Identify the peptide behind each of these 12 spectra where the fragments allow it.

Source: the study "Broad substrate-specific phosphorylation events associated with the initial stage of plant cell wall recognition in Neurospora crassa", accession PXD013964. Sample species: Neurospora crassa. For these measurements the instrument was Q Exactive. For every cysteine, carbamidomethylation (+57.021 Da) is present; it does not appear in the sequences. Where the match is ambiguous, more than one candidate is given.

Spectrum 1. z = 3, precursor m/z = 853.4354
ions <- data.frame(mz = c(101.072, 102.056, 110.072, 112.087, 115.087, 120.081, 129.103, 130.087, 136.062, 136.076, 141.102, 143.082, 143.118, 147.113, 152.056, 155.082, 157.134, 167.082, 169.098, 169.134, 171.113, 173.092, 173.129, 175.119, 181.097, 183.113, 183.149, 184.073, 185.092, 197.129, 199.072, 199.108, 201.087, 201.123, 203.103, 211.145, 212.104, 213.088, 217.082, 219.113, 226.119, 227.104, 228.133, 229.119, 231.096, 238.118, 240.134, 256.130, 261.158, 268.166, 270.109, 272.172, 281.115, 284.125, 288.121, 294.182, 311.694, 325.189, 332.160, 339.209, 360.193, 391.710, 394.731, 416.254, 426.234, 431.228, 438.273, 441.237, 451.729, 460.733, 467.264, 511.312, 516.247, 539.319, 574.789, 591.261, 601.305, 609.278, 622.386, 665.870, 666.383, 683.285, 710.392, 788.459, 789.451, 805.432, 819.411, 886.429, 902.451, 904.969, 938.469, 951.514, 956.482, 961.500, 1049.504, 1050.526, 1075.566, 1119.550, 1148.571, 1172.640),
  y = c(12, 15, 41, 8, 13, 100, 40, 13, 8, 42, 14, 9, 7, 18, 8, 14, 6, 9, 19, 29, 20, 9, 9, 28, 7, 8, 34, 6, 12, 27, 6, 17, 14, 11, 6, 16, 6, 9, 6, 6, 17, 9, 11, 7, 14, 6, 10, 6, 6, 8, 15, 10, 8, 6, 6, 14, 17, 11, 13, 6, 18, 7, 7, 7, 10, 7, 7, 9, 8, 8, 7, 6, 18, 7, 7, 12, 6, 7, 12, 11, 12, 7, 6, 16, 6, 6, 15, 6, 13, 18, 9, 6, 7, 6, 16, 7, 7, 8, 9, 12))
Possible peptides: no peptide assigned
Observed mass: 2557.284 Da

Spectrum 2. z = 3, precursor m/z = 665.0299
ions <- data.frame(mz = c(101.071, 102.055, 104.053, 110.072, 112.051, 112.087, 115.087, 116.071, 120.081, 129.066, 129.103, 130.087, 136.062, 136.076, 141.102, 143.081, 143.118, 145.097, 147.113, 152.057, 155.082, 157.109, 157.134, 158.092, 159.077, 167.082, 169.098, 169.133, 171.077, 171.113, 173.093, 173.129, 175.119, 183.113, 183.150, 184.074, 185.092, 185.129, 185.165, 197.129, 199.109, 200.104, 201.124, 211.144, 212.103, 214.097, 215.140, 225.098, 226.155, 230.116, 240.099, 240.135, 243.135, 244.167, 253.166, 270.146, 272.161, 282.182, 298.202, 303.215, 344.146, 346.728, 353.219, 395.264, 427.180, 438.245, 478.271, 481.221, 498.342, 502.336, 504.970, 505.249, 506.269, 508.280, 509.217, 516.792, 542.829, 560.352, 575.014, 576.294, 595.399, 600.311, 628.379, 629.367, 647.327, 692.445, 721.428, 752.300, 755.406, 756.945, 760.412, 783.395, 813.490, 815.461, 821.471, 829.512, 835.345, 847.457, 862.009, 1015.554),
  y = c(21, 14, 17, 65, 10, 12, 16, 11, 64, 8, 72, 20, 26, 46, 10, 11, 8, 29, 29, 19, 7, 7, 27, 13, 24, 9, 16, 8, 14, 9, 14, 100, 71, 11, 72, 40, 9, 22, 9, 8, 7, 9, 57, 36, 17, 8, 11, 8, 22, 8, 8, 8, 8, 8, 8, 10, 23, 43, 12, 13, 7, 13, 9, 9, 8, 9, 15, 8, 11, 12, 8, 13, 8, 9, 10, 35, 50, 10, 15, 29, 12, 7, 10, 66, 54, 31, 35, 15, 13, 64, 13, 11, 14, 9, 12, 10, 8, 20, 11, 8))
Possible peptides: no reliable match
Observed mass: 1992.068 Da

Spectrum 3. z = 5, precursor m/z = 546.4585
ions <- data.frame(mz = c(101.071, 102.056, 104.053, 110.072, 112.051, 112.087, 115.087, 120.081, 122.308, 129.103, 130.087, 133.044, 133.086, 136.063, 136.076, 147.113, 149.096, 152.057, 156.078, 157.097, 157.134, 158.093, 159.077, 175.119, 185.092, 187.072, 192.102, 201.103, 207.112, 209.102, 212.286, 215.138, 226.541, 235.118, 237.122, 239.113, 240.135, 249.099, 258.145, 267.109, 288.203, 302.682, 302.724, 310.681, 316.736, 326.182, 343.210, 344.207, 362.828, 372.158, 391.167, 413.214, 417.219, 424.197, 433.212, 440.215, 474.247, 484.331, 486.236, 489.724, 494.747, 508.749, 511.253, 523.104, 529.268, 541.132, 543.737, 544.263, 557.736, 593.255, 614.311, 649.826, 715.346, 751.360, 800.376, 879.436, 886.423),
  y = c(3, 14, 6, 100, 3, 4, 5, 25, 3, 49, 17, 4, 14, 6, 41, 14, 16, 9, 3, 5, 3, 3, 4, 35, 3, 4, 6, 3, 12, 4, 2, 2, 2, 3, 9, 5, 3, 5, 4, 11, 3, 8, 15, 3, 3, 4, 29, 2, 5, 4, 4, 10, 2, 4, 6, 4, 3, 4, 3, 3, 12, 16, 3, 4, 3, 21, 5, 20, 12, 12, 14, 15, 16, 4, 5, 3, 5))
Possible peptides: unidentified
Observed mass: 2727.256 Da

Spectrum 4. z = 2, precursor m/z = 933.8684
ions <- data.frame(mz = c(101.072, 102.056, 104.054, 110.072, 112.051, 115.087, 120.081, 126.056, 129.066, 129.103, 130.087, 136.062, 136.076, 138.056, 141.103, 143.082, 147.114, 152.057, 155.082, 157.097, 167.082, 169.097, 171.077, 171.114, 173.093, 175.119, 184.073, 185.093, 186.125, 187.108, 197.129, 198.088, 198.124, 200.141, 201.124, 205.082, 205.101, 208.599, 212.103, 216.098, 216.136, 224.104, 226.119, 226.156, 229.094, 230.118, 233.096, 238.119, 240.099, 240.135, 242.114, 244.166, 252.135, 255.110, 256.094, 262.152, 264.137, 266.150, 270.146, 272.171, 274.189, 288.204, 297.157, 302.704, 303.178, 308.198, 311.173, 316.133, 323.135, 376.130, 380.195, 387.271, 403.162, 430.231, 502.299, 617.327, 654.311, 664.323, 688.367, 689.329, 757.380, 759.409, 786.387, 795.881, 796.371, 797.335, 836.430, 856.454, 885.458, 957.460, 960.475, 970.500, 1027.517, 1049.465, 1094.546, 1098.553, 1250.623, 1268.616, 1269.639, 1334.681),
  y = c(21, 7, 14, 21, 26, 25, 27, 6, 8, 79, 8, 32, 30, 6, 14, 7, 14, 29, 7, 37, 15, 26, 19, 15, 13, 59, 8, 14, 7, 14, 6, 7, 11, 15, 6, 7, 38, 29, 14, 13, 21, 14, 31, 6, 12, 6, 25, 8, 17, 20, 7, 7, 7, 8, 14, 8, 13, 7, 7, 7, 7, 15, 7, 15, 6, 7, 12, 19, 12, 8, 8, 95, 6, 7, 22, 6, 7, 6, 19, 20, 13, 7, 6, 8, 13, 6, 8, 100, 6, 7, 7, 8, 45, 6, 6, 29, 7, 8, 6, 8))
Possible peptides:
  TMT(ph)SS(ph)TAGNPAADDLRV (prob. 0.35)
  TMTS(ph)S(ph)TAGNPAADDLRV (prob. 0.30)
  TMT(ph)SST(ph)AGNPAADDLRV (prob. 0.15)
  TMTS(ph)ST(ph)AGNPAADDLRV (prob. 0.10)
The doubt is over which residue is modified.
Observed mass: 1865.722 Da
Labelled peaks (best match):
* 104.054 = immonium M
* 205.101 = a2
* 212.103 = TAG-H2O internal
* 230.118 = TAG internal
* 233.096 = b2
* 240.135 = PAA internal
* 274.189 = y2
* 316.133 = b3-H3PO4
* 387.271 = y3
* 403.162 = b4-H3PO4
* 502.299 = y4
* 617.327 = y5
* 688.367 = y6
* 759.409 = y7
* 856.454 = y8
* 970.500 = y9
* 1027.517 = y10
* 1098.553 = y11
* 1268.616 = y13-H3PO4
* 1269.639 = y13-H3PO4 isotope

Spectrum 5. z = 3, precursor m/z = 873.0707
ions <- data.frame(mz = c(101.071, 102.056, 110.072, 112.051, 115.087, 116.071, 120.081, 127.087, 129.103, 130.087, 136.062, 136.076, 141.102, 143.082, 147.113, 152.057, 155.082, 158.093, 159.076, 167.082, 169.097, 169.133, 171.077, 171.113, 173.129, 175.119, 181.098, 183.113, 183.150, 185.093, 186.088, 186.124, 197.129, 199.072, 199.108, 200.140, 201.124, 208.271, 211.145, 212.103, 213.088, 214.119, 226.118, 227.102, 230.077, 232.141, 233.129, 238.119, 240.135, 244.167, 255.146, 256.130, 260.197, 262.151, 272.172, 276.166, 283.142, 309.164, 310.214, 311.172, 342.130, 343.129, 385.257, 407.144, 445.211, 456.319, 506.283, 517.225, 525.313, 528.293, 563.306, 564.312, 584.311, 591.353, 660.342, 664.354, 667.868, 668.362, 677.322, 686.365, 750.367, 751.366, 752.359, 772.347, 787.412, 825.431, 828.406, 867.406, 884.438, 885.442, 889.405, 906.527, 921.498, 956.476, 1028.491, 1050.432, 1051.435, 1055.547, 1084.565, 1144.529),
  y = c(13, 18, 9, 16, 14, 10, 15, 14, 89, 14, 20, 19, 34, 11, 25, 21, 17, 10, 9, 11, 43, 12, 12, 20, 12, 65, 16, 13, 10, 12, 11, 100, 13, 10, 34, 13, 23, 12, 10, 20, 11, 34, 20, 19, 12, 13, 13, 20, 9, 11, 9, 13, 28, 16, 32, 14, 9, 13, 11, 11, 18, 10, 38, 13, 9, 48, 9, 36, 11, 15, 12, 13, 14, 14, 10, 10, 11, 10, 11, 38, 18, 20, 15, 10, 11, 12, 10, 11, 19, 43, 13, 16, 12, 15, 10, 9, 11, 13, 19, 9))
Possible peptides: unassigned
Observed mass: 2616.190 Da

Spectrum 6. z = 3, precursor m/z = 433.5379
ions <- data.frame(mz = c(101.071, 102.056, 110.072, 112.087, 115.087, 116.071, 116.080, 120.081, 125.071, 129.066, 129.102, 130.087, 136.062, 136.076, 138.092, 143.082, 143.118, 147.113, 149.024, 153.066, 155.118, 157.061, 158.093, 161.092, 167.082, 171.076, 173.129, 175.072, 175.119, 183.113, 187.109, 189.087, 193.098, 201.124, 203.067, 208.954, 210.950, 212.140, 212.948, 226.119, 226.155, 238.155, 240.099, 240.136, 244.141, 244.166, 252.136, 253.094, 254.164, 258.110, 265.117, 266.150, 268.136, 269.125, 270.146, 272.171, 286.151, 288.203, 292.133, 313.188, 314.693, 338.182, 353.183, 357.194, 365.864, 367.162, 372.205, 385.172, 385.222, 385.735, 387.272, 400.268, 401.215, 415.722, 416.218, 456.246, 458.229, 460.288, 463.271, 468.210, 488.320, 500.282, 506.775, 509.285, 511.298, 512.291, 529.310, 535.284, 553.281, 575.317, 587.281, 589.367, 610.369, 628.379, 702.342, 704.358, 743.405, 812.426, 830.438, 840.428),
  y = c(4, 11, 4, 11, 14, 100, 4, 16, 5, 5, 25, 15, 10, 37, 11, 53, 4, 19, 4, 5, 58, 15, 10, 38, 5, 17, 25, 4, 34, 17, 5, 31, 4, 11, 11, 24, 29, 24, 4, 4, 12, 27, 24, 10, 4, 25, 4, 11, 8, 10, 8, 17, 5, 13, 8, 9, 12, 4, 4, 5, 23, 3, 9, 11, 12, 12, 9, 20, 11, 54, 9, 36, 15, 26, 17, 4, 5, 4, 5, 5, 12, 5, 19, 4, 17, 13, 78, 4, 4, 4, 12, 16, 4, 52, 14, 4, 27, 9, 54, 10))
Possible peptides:
  STS(ph)ISDVERPK (prob. 0.90)
Mods: phosphorylation on S3
Observed mass: 1297.592 Da
Order not fixed by the main ion series: S1-T2, S3-I4
Labelled peaks:
* 102.056 = immonium E
* 112.087 = immonium R-NH3
* 129.102 = y1-H2O
* 130.087 = y1-NH3
* 147.113 = y1
* 161.092 = a2
* 171.076 = b2-H2O
* 189.087 = b2
* 226.155 = y2-H2O
* 244.166 = y2
* 258.110 = b3-H3PO4
* 314.693 = y5²⁺
* 372.205 = y6²⁺
* 385.222 = VER internal
* 400.268 = y3
* 415.722 = y7²⁺
* 416.218 = y7²⁺ isotope
* 458.229 = b5-H3PO4
* 506.775 = y9-H3PO4²⁺
* 511.298 = y4-H2O
* 529.310 = y4
* 610.369 = y5-H2O
* 628.379 = y5
* 743.405 = y6
* 812.426 = y7-H2O
* 830.438 = y7

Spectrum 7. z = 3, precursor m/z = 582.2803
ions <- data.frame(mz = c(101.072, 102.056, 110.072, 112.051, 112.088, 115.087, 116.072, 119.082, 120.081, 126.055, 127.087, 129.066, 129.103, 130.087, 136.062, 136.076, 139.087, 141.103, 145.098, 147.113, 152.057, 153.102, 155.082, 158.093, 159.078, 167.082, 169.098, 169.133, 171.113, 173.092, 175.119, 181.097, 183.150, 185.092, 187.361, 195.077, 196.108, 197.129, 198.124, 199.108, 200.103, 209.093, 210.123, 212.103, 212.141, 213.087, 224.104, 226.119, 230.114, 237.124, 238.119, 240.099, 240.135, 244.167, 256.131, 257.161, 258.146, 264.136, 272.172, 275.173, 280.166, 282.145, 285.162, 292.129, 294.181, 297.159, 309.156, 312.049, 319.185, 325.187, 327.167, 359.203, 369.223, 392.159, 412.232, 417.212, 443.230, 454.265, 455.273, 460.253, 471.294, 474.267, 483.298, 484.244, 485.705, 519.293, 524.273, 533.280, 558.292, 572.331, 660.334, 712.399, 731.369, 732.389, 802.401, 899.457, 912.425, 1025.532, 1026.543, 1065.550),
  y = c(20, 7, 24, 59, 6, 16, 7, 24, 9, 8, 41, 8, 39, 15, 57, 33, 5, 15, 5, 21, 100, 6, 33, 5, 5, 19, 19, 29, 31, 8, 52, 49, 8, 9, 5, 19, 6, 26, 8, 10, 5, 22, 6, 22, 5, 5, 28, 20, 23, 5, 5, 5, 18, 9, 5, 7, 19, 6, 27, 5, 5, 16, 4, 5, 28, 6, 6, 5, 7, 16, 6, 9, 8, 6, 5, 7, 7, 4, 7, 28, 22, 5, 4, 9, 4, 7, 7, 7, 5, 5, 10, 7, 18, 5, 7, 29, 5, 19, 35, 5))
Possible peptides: no confident match
Observed mass: 1743.819 Da

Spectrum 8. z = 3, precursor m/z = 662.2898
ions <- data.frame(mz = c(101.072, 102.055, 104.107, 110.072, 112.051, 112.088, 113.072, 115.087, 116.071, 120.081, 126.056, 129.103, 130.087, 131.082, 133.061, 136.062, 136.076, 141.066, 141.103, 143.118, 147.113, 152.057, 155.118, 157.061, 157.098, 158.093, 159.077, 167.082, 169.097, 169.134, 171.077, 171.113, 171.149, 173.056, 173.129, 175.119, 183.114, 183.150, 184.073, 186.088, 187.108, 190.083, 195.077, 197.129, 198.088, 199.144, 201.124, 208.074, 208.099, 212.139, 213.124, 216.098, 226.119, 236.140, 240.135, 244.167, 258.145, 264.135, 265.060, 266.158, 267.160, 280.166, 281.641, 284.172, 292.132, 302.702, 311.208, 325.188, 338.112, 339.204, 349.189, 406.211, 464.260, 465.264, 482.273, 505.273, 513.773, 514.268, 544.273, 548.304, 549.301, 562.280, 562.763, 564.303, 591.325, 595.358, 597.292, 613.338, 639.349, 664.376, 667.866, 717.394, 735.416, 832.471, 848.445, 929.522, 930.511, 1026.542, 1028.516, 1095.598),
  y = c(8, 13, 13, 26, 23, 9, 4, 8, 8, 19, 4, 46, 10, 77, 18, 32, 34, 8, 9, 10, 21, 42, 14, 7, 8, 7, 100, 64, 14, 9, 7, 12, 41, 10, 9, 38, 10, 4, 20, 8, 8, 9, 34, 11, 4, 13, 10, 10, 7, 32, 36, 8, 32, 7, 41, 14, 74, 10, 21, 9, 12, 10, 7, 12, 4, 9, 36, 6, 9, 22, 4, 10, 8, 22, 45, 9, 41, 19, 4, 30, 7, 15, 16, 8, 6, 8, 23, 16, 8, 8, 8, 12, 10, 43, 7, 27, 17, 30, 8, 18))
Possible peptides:
  SAVVGS(ph)LPS(ph)PPAS(ph)LPTHK (prob. 0.95)
Mods: phosphorylation on S6, phosphorylation on S9 and phosphorylation on S13
Observed mass: 1983.848 Da
Order not fixed by the main ion series: S1-A2, V4-S13, P15-T16
Labelled peaks:
* 110.072 = immonium H
* 129.103 = y1-H2O
* 130.087 = y1-NH3
* 131.082 = a2
* 141.066 = b2-H2O
* 147.113 = y1
* 159.077 = b2
* 240.135 = b3-H2O
* 258.145 = b3
* 266.158 = y2-H2O
* 284.172 = y2
* 338.112 = GS(ph)L internal
* 339.204 = b4-H2O
* 464.260 = y4-H2O
* 482.273 = y4
* 595.358 = y5
* 597.292 = y11-H3PO4²⁺
* 664.376 = y6-H3PO4
* 735.416 = y7-H3PO4
* 832.471 = y8-H3PO4
* 929.522 = y9-H3PO4
* 930.511 = y9-H3PO4 isotope

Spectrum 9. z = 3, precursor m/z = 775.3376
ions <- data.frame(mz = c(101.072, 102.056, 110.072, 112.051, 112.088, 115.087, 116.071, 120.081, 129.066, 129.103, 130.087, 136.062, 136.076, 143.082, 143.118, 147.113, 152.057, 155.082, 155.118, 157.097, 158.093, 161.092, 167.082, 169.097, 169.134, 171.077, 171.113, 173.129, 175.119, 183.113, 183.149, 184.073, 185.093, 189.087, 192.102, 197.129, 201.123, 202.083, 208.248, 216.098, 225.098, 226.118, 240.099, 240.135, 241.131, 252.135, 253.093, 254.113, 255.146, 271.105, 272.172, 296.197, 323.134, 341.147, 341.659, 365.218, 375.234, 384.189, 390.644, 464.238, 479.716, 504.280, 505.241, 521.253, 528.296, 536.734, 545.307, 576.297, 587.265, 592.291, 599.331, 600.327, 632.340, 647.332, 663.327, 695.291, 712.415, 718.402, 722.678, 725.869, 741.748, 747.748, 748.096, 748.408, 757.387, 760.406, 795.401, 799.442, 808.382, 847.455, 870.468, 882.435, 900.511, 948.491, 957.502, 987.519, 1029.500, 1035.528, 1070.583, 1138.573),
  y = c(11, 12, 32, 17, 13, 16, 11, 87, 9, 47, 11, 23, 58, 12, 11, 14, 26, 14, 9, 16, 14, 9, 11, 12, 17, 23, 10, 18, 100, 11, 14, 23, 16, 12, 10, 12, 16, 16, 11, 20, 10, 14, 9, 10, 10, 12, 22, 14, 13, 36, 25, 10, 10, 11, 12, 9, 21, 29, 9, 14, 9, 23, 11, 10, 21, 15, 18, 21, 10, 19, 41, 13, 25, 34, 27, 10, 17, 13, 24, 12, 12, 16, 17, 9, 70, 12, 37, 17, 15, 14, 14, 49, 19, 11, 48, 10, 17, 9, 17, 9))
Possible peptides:
  YTHS(ph)HSISTSNFSYQETVR (prob. 0.30)
  YTHSHSIS(ph)TSNFSYQETVR (prob. 0.20)
  YTHSHS(ph)ISTSNFSYQETVR (prob. 0.15)
  YT(ph)HSHSISTSNFSYQETVR (prob. 0.10)
The doubt is over which residue is modified.
Observed mass: 2322.991 Da
Labelled peaks (best match):
* 101.072 = immonium Q
* 102.056 = immonium E
* 110.072 = immonium H
* 112.088 = immonium R-NH3
* 120.081 = immonium F
* 136.076 = immonium Y
* 158.093 = y1-NH3
* 175.119 = y1
* 375.234 = y3
* 504.280 = y4
* 632.340 = y5
* 695.291 = b6-H3PO4
* 795.401 = y6
* 808.382 = b7-H3PO4
* 882.435 = y7
* 1029.500 = y8

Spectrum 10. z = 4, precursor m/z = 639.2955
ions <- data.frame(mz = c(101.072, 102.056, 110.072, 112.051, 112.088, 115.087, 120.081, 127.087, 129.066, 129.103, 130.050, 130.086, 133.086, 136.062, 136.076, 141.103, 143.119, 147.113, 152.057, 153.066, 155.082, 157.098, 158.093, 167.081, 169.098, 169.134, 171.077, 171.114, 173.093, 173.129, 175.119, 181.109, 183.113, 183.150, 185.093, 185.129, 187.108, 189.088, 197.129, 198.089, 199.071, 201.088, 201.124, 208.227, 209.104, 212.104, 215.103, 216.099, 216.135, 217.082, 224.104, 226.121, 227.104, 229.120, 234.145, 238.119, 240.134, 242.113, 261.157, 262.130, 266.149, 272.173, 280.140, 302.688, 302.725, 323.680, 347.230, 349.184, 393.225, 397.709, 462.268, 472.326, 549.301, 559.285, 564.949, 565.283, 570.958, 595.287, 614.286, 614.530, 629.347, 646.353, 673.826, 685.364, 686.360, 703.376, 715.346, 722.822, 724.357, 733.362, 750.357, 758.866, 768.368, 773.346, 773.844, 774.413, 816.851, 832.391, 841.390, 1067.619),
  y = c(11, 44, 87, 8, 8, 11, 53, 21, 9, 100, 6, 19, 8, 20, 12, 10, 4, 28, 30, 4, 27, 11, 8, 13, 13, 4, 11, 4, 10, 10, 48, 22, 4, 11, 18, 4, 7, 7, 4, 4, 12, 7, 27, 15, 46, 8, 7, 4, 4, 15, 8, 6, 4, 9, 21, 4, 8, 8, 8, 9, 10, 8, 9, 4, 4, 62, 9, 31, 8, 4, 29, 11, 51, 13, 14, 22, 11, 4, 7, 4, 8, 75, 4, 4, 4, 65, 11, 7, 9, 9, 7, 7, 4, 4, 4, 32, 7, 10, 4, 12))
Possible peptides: no confident match
Observed mass: 2553.153 Da

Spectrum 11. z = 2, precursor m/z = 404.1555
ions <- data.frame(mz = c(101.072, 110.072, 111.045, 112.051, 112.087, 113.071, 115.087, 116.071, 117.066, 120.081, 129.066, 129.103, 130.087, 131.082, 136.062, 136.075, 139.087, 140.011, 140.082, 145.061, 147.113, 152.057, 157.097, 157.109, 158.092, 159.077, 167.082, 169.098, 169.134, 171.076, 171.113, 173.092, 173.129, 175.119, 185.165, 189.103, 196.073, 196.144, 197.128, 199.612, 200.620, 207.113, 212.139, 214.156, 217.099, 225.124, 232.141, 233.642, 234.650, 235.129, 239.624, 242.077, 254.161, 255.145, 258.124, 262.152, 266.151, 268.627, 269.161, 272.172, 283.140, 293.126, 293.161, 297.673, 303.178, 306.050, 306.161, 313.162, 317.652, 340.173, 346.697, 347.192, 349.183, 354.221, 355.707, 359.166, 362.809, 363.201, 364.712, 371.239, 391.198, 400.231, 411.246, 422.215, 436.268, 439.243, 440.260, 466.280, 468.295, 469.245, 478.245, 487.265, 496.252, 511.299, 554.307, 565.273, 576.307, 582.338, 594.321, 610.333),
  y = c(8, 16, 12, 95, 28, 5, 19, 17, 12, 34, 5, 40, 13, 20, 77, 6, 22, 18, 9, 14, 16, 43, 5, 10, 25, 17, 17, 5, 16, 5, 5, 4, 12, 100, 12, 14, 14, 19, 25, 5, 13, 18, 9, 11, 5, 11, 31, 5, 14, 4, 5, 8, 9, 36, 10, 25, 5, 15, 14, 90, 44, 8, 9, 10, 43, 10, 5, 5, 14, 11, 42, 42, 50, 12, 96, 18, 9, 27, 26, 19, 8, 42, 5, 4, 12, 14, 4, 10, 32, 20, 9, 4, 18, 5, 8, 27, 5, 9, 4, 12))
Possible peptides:
  GSS(ph)FSSR (prob. 0.98)
Mods: phosphorylation on S3
Observed mass: 806.296 Da
Order not fixed by the main ion series: G1-S2
Labelled peaks:
* 112.087 = immonium R-NH3
* 117.066 = a2
* 120.081 = immonium F
* 145.061 = b2
* 157.109 = y1-H2O
* 158.092 = y1-NH3
* 175.119 = y1
* 239.624 = y4-H2O²⁺
* 262.152 = y2
* 283.140 = y5-H3PO4²⁺
* 349.183 = y3
* 478.245 = y4-H2O
* 496.252 = y4
* 565.273 = y5-H3PO4

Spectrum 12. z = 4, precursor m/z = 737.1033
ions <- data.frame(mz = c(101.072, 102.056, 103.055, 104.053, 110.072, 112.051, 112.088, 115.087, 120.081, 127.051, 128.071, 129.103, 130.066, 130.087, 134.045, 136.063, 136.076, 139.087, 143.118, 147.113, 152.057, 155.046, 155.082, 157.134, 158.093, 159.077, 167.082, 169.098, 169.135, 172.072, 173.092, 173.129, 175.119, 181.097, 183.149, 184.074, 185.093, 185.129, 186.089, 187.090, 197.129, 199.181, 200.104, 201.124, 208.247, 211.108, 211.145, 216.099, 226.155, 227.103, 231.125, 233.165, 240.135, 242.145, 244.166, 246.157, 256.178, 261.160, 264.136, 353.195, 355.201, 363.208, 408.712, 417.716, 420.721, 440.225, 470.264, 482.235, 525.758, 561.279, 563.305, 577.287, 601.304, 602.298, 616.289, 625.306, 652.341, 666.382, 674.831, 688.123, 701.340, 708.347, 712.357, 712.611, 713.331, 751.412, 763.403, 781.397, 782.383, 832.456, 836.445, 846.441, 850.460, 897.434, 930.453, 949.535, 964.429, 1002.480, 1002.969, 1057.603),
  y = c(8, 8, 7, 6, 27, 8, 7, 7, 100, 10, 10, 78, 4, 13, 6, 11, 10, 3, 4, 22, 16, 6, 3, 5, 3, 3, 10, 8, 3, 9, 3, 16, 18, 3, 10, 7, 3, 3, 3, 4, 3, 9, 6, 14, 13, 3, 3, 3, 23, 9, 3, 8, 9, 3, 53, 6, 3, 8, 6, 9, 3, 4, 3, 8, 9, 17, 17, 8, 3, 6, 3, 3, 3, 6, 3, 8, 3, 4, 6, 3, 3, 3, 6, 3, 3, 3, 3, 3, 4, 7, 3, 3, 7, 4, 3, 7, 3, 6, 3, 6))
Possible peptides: none found
Observed mass: 2944.384 Da